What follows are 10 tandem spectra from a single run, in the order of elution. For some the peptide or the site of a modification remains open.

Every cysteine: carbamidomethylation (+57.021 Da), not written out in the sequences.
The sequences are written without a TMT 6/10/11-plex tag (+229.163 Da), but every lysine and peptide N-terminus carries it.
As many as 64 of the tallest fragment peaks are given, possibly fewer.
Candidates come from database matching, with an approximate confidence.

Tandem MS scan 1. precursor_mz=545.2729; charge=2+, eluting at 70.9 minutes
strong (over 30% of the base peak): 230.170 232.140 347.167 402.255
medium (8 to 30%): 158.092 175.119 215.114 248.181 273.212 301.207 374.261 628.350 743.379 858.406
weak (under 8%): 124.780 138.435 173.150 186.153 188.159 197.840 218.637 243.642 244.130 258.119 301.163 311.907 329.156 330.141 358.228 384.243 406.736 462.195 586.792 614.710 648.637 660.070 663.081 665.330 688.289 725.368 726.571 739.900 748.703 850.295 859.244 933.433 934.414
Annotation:
175.119: y1 +R
232.140: y2 +G
347.167: y3 +N[+0.9840]
462.195: y4 +D
688.289: y6 +PE
301.207: b1 +A
402.255: b2 +T
628.350: b4 +PE
743.379: b5 +D
858.406: b6 +N[+0.9840]
158.092: y1-NH3
215.114: y2-NH3
329.156: y3-H2O
330.141: y3-NH3
384.243: b2-H2O
725.368: b5-H2O
273.212: a1
374.261: a2
230.170: tag ion
Likeliest peptide: ATPEDN[+0.9840]GR (99%)

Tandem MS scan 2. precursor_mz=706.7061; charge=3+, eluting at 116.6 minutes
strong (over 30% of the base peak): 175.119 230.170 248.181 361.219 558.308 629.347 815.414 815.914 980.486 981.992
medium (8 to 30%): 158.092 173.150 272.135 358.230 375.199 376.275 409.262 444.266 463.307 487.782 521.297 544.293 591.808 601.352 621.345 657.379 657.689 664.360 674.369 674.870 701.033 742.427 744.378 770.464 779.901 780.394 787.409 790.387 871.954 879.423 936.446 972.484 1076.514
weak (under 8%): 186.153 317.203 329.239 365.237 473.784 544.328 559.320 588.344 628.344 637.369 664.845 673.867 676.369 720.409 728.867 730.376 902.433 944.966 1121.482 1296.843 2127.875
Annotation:
175.119: y1 +R
375.199: y3 +AE
559.320: y5 +AI
790.387: y7 +CA
1076.514: y10 +SAQ
787.409: y14²⁺
358.230: b1 +Q
544.293: b3 +GE
657.379: b4 +L
770.464: b5 +I
521.297: b7²⁺ +RD
664.360: b10²⁺ +SAQ
744.378: b11²⁺ +C
779.901: b12²⁺ +A
815.414: b13²⁺ +A
871.954: b14²⁺ +I
158.092: y1-NH3
230.170: tag ion
815.914: b13²⁺ 13C
Likeliest peptide: QGELIRDSAQCAAIAER selected as M+1 (99%)

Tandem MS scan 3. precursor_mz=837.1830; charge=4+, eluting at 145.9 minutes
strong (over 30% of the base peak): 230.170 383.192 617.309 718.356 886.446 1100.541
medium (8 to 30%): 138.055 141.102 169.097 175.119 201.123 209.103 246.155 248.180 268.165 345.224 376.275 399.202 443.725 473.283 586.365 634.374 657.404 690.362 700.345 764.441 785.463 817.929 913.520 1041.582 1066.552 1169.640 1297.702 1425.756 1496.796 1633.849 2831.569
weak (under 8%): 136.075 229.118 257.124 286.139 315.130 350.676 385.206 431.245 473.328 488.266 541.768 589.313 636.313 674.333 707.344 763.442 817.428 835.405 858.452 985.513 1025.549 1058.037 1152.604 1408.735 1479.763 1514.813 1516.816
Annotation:
175.119: y1 +R
246.155: y2 +A
345.224: y3 +V
473.283: y4 +Q
586.365: y5 +L
657.404: y6 +A
785.463: y7 +Q
913.520: y8 +Q
1041.582: y9 +Q
1169.640: y10 +Q
1297.702: y11 +Q
1425.756: y12 +Q
1496.796: y13 +A
1633.849: y14 +H
817.428: y14²⁺
1066.552: y20²⁺
431.245: b2 +SN
488.266: b3 +G
617.309: b4 +E
718.356: b5 +T
886.446: b7 +PA
985.513: b8 +V
1100.541: b9 +D
1152.604: y10-NH3
1408.735: y12-NH3
1479.763: y13-NH3
1058.037: y20-NH3²⁺
700.345: b5-H2O
589.313: a4
690.362: a5
858.452: a7
141.102: internal PA-CO
169.097: internal PA
201.123: internal DI-CO
209.103: internal AH
229.118: internal DI
257.124: internal QQ
268.165: internal PAV
286.139: internal AVD
315.130: internal GAAD
383.192: internal PAVD
385.206: internal VDIG
230.170: tag ion
817.929: y14²⁺ 13C
Likeliest peptide: SNGETPAVDIGAADLAHAQQQQQQALQVAR selected as M+1 (99%)

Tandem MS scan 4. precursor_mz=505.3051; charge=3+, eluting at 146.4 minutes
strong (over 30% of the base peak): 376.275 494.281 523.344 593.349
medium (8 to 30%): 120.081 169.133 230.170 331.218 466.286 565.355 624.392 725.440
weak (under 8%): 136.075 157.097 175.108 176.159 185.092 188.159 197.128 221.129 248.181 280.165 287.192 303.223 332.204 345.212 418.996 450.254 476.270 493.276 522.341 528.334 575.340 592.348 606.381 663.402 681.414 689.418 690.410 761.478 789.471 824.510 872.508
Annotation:
376.275: y1 +K
523.344: y2 +F
624.392: y3 +T
725.440: y4 +T
824.510: y5 +V
592.348: y8²⁺ +YVP
331.218: b1 +T
494.281: b2 +Y
593.349: b3 +V
789.471: b5 +PV
606.381: y3-H2O
476.270: b2-H2O
575.340: b3-H2O
872.508: b6-H2O
303.223: a1
466.286: a2
565.355: a3
761.478: a5
169.133: internal VP-CO
197.128: internal VP
120.081: immonium F
136.075: immonium Y
230.170: tag ion
Likeliest peptide: TYVPVTTFK (99%)

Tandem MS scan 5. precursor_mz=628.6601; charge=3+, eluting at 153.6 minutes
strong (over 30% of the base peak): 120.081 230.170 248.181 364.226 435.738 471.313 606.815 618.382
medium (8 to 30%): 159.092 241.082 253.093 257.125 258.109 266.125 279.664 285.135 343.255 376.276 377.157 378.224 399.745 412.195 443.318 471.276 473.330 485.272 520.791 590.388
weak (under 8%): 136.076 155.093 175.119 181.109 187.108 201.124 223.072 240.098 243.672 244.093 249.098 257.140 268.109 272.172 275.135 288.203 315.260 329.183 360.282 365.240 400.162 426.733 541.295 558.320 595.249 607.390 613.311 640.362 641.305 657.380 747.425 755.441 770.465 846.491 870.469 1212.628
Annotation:
275.135: y2 +QQ
412.195: y3 +H
343.255: b1 +L
471.313: b2 +Q
618.382: b3 +F
755.441: b4 +H
378.224: b4²⁺
870.469: b5 +D
435.738: b5²⁺
485.272: b6²⁺ +V
520.791: b7²⁺ +A
1212.628: b9 +GD
606.815: b9²⁺
257.125: y2-H2O
258.109: y2-NH3
426.733: b5-H2O²⁺
315.260: a1
443.318: a2
590.388: a3
244.093: internal AGD
253.093: internal HD
257.140: internal FH-CO
266.125: internal HQ
285.135: internal FH
400.162: internal FHD
120.081: immonium F
230.170: tag ion
Likeliest peptide: LQFHDVAGDIFHQQ (99%)

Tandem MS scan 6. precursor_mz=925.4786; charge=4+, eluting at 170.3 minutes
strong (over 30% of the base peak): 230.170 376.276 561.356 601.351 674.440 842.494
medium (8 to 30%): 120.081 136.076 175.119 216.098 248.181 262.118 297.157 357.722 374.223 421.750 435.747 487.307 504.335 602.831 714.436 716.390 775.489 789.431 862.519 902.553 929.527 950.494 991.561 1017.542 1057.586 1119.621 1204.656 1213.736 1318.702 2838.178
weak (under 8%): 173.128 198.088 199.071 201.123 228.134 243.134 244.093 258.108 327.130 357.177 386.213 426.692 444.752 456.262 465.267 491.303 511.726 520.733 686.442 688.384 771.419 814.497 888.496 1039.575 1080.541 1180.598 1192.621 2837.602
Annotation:
376.276: y1 +K
504.335: y2 +Q
561.356: y3 +G
674.440: y4 +L
775.489: y5 +T
862.519: y6 +S
991.561: y7 +E
1119.621: y8 +Q
374.223: b2 +SG
487.307: b3 +L
601.351: b4 +N
714.436: b5 +L
842.494: b6 +Q
929.527: b7 +S
1057.586: b8 +Q
1204.656: b9 +F
1318.702: b10 +N
1039.575: b8-H2O
686.442: a5
814.497: a6
173.128: internal VT-CO
198.088: internal QS-H2O
201.123: internal VT
216.098: internal QS
228.134: internal LN
243.134: internal LE
244.093: internal EN
258.108: internal EQ
262.118: internal FN
357.177: internal NLE
120.081: immonium F
230.170: tag ion
Likeliest peptide: SGLNLQSQFNLENVTVFN[+0.9840]TNEQESTLGQK (30%); or SGLNLQSQFNLEN[+0.9840]VTVFNTNEQESTLGQK (25%); or SGLNLQSQFNLENVTVFNTN[+0.9840]EQESTLGQK (20%); or SGLNLQSQFNLENVTVFNTNEQESTLGQK selected as M+1 (10%)
Either deamidation, or the instrument picked a heavier isotope.

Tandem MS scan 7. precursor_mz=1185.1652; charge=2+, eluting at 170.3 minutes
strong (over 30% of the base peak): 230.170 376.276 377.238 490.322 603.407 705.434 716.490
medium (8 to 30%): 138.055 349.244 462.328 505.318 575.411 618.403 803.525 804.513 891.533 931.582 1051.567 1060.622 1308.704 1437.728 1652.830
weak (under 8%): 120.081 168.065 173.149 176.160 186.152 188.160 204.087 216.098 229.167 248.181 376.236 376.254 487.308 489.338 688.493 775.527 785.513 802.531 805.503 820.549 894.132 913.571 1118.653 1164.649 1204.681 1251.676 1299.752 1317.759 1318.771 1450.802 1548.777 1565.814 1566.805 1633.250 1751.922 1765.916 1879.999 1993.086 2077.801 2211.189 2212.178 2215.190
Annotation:
376.276: y1 +K
505.318: y2 +E
618.403: y3 +I
705.434: y4 +S
891.533: y6 +SV
1051.567: y7 +C
1164.649: y8 +L
1251.676: y9 +S
1308.704: y10 +G
1565.814: y12 +QE
1652.830: y13 +S
1765.916: y14 +L
377.238: b1 +F
490.322: b2 +I
603.407: b3 +I
716.490: b4 +L
803.525: b5 +S
931.582: b6 +Q
1060.622: b7 +E
1204.681: b9 +GS
1317.759: b10 +L
487.308: y2-H2O
1548.777: y12-NH3
785.513: b5-H2O
913.571: b6-H2O
1299.752: b10-H2O
349.244: a1
462.328: a2
575.411: a3
688.493: a4
775.527: a5
216.098: internal SQ
120.081: immonium F
230.170: tag ion
1318.771: b10 13C
1566.805: y12 13C
Likeliest peptide: FIILSQEGSLCSVSIEK selected as M+1 (99%)

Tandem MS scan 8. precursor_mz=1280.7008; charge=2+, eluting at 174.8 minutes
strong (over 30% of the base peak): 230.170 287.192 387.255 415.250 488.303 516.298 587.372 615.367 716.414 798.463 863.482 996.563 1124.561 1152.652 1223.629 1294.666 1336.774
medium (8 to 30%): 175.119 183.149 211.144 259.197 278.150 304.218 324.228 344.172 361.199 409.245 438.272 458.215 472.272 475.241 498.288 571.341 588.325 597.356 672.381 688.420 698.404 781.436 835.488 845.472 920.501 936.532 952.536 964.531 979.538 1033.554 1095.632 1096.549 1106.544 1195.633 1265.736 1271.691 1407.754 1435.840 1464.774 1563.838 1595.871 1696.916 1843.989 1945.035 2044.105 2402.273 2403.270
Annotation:
175.119: y1 +R
361.199: y2 +W
475.241: y3 +N
588.325: y4 +I
798.463: y6 +PI
996.563: y8 +PT
1095.632: y9 +V
1152.652: y10 +G
1265.736: y11 +I
1336.774: y12 +A
1435.840: y13 +V
1595.871: y14 +C
1696.916: y15 +T
1843.989: y16 +F
1945.035: y17 +T
2044.105: y18 +V
287.192: b1 +G
415.250: b2 +Q
516.298: b3 +T
615.367: b4 +V
716.414: b5 +T
863.482: b6 +F
964.531: b7 +T
1124.561: b8 +C
1223.629: b9 +V
1294.666: b10 +A
1407.754: b11 +I
1464.774: b12 +G
1563.838: b13 +V
344.172: y2-NH3
458.215: y3-NH3
781.436: y6-NH3
979.538: y8-NH3
498.288: b3-H2O
597.356: b4-H2O
698.404: b5-H2O
845.472: b6-H2O
1106.544: b8-H2O
259.197: a1
387.255: a2
488.303: a3
587.372: a4
688.420: a5
835.488: a6
936.532: a7
1195.633: a9
1271.691: precursor-NH3²⁺
183.149: internal PI-CO
211.144: internal PI
324.228: internal PII
409.245: internal PTPI
438.272: internal PIIN
230.170: tag ion
Likeliest peptide: GQTVTFTCVAIGVPTPIINWR selected as M+1 (99%)

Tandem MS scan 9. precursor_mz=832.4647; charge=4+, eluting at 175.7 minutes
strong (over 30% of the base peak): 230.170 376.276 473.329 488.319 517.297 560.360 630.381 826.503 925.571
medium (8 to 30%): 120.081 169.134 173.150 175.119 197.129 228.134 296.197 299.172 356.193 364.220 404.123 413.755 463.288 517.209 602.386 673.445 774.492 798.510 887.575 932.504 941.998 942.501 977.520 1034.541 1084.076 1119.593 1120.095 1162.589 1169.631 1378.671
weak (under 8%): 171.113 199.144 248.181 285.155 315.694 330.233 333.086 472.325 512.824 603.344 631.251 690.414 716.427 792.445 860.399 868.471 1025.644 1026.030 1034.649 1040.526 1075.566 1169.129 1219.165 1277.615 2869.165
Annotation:
175.119: y1 +R
488.319: y4 +LIS
603.344: y5 +D
716.427: y6 +L
932.504: y8 +SE
1162.589: y10 +TE
1277.615: y11 +D
1378.671: y12 +T
868.471: y13²⁺ +K
941.998: y14²⁺ +F
977.520: y15²⁺ +A
1034.541: y16²⁺ +N
1084.076: y17²⁺ +V
1119.593: y18²⁺ +A
1169.129: y19²⁺ +V
1026.030: y16-NH3²⁺
1075.566: y17-NH3²⁺
517.297: b3-CH4SO
630.381: b4-CH4SO
826.503: b6-CH4SO
925.571: b7-CH4SO
120.081: immonium F
230.170: tag ion
942.501: y14²⁺ 13C
1120.095: y18²⁺ 13C
1169.631: y19²⁺ 13C
Likeliest peptide: M[+15.9949]FGIPVVVAVNAFKTDTESELDLISR selected as M+1 (85%)

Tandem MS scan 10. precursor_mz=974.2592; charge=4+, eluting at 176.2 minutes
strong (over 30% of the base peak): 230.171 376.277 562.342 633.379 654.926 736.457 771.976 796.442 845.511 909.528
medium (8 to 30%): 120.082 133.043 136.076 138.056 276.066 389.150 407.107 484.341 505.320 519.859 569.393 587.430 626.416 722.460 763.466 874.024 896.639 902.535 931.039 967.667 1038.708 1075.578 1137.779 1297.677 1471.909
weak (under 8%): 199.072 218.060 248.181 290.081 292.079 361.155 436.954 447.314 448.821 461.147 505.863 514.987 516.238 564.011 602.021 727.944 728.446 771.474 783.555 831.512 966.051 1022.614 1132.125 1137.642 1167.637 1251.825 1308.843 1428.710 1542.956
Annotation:
376.277: y1 +K
505.320: y2 +E
562.342: y3 +G
633.379: y4 +A
796.442: y5 +Y
909.528: y6 +I
1022.614: y7 +I
1137.642: y8 +D
1297.677: y9 +C
1428.710: y10 +M
587.430: b1 +K
783.555: b3 +PV
896.639: b4 +I
448.821: b4²⁺
967.667: b5 +A
484.341: b5²⁺
1038.708: b6 +A
519.859: b6²⁺
1137.779: b7 +V
569.393: b7²⁺
1251.825: b8 +N
626.416: b8²⁺
1308.843: b9 +G
654.926: b9²⁺
1471.909: b10 +Y
736.457: b10²⁺
1542.956: b11 +A
771.976: b11²⁺
845.511: b12²⁺ +F
874.024: b13²⁺ +G
902.535: b14²⁺ +G
931.039: b15²⁺ +G
1075.578: b17²⁺ +CE
1132.125: b18²⁺ +L
1167.637: b19²⁺ +A
727.944: b10-NH3²⁺
763.466: b11-NH3²⁺
218.060: internal GC
276.066: internal CD
290.081: internal CE
292.079: internal MC
389.150: internal CDI
407.107: internal MCD
120.082: immonium F
133.043: immonium C(cam)
136.076: immonium Y
230.171: tag ion
728.446: b10-NH3²⁺ 13C
Likeliest peptide: KPVIAAVNGYAFGGGCELAMMCDIIYAGEK selected as M+1 (99%)

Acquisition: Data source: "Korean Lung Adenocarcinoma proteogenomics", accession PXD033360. This sample is of Homo sapiens origin. Sample details: material: lung tissue; clinical group: never-smoker lung adenocarcinoma without EGFR or ALK alteration; extract: tryptic peptides, high-pH reversed-phase fraction, global proteome; fraction: 21. Enzymatic digestion was performed using trypsin. Instrument: Q Exactive, HCD.